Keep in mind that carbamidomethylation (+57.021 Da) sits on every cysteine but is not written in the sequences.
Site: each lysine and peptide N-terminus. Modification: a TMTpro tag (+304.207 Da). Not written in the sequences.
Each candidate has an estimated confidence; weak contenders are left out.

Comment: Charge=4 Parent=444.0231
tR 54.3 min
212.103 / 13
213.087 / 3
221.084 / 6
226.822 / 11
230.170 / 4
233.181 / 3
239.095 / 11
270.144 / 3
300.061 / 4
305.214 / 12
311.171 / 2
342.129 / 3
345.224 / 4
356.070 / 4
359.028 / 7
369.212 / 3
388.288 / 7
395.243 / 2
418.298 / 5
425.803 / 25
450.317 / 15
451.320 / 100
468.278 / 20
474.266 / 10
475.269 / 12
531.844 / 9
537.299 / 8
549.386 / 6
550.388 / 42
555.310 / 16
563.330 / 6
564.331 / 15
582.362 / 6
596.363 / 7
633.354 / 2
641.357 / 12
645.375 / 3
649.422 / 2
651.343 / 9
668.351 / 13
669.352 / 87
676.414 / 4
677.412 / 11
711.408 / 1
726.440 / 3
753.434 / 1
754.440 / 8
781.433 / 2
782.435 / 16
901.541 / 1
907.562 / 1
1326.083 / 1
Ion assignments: {"451.320": "y1+", "425.803": "b2++", "305.214": "tag ion", "531.844": "b4++", "596.363": "b5++", "582.362": "y2+", "418.298": "b1+", "342.129": "internal-PDE", "711.408": "y3+"}
Call: LKPDEMK
Reliability: confident
Lower-ranked matches: none in contention
Calculated monoisotopic mass: 1772.0688 Da | Intensity explained: 29% | Bonds covered: 5 of 6 | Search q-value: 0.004 | Species: Bdellovibrio bacteriovorus

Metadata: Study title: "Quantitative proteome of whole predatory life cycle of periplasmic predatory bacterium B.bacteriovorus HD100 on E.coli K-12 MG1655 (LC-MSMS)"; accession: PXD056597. The sample was obtained from Bdellovibrio bacteriovorus HD100. Sample conditions: strain: HD100 and K-12 MG1655; material: cell pellet; genotype: wild type; medium: Ca/HEPES buffer. Digested with trypsin. The mass spectrometer used for acquisition was Orbitrap Fusion Lumos.